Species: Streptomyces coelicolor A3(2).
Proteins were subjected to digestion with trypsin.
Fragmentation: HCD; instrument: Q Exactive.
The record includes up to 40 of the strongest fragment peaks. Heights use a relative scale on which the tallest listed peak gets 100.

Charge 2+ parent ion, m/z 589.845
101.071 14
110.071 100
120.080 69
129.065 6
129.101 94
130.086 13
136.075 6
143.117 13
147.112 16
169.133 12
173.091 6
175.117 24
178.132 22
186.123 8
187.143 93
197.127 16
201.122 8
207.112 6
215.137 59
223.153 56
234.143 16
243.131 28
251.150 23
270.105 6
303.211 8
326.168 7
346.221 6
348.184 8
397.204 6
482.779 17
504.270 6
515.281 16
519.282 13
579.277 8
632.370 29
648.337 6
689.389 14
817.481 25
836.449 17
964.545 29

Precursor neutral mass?
Result 1177.675 Da; calc: (m/z − 1.00728) × 2.

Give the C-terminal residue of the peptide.
Lysine (K).

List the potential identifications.
TLFGKISERK (very high, 99%)

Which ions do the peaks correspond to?
120.080 -> imm. F, 129.101 -> y1-H2O, 130.086 -> y1-NH3, 147.112 -> y1, 186.123 -> int(GK), 187.143 -> a2, 197.127 -> b2-H2O, 201.122 -> int(IS), 215.137 -> b2, 303.211 -> y2, 482.779 -> y8^2, 519.282 -> y4, 632.370 -> y5, 817.481 -> y7, 964.545 -> y8

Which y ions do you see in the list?
y1, y2, y4, y5, y7 and y8.

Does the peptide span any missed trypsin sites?
2 in total, after K5 and R9.

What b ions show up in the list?
b2.

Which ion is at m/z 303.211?
The signal at m/z 303.211 is annotated y2: the last 2 residues (RK), charge 1+.